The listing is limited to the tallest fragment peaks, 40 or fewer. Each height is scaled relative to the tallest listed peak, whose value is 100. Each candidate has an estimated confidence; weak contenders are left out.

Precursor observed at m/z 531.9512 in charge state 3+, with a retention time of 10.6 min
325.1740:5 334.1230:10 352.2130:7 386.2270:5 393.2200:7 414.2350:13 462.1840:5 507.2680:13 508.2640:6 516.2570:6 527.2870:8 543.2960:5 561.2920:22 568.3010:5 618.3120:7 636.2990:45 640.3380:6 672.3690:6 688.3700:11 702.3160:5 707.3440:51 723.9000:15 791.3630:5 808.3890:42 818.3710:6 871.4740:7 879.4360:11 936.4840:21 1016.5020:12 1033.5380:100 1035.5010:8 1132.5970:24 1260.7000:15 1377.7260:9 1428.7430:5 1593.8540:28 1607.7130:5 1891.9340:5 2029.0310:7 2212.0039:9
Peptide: FADKVPKTAENFRA [99%]
Elemental formula: C72H112N20O21
Error: +0.4 ppm
Explained intensity: 72%
Bond coverage: 11 of 13
Protein: Peptidyl-prolyl cis-trans isomerase A (Ppia, P17742)
Protein positions: 25-38
Measured neutral mass: 1592.832 Da
Residues whose order the peaks leave open: F12-A14
Matched peaks: y3 (393.2200); internal ADKV (414.2350); y4 (507.2680); y9-H2O++ (508.2640); b5-H2O (543.2960); b5 (561.2920); y5 (636.2990); b6-H2O (640.3380); y12++ (688.3700); y6 (707.3440); y13++ (723.9000); y7-NH3 (791.3630); y7 (808.3890); y8 (936.4840); y9-NH3 (1016.5020); y9 (1033.5380); y10 (1132.5970); y11 (1260.7000); y13-H2O (1428.7430)

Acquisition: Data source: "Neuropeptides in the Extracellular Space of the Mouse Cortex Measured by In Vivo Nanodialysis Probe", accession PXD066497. Species: Mus musculus. Prep note: protease digestion skipped. Spectrometer: timsTOF Pro.